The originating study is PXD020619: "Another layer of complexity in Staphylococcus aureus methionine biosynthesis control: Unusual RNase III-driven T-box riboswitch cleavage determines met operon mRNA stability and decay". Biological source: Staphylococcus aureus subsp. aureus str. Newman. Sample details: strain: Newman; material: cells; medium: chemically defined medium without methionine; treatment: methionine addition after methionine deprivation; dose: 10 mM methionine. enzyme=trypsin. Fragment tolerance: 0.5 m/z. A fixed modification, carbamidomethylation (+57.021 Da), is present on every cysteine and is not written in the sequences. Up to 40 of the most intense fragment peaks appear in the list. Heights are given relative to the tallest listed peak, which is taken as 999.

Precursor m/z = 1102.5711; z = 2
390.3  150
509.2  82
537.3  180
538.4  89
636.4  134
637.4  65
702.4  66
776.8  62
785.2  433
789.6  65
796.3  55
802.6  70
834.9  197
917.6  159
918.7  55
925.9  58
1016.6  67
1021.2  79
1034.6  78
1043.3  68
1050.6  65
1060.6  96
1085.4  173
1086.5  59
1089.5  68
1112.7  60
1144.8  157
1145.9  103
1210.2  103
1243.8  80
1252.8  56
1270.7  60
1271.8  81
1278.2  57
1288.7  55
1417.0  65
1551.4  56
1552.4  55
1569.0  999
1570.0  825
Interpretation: [Delta:H(2)C(2)]-TDFFVPNNVQVQSLTEAIR (confidence 90%)
Modified residues: an acetaldehyde adduct on the N-terminus
Precursor error: +0.1 ppm
Intensity explained: 72%
Backbone bonds with an ion: 9 of 18
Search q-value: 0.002
Precursor neutral mass: 2203.128 Da
Explained peaks:
390.3: b3
509.2: a4 or y9^2
537.3: b4
636.4: b5
637.4: b5 13C
702.4: y6
785.2: y14^2
789.6: y7
834.9: y15^2
917.6: y8
918.7: y8 13C
1016.6: y9
1060.6: b9
1144.8: y10
1145.9: y10 13C
1243.8: y11
1270.7: b11-NH3
1569.0: y14
1570.0: y14 13C